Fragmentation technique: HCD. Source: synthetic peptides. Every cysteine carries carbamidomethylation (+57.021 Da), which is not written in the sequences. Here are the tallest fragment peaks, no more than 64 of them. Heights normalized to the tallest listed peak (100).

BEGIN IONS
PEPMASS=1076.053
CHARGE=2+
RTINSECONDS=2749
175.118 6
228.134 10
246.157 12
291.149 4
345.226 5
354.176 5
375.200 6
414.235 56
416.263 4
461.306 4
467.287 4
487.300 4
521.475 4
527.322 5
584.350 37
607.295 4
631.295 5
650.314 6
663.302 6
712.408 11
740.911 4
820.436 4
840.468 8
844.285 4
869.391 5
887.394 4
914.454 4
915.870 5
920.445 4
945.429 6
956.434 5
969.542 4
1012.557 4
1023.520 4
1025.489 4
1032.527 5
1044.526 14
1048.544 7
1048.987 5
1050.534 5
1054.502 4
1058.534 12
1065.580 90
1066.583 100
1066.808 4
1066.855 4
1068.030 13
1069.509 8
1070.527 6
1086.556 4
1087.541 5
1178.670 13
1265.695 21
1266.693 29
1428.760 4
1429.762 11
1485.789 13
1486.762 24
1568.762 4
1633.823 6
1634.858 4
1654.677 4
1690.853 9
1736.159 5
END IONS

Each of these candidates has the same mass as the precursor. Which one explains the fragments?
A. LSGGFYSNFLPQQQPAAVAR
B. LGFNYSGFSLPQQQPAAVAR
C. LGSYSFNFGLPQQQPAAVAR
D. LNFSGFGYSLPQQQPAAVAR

D - LNFSGFGYSLPQQQPAAVAR. The b and y ion matches total 10 for A, 11 for B, 10 for C and 15 for D.

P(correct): 0.99
Marked peaks: 175.118 = y1+, 228.134 = b2+, 246.157 = y2+, 345.226 = y3+, 354.176 = internal-PQQ, 375.200 = b3+, 416.263 = y4+, 487.300 = y5+, 584.350 = y6+, 712.408 = y7+, 840.468 = y8+, 869.391 = b8-NH3+, 1048.544 = y10-NH3+, 1065.580 = y10+, 1066.583 = y10+ isotope, 1069.509 = b10-NH3+, 1178.670 = y11+, 1265.695 = y12+, 1266.693 = y12+ isotope, 1428.760 = y13+, 1485.789 = y14+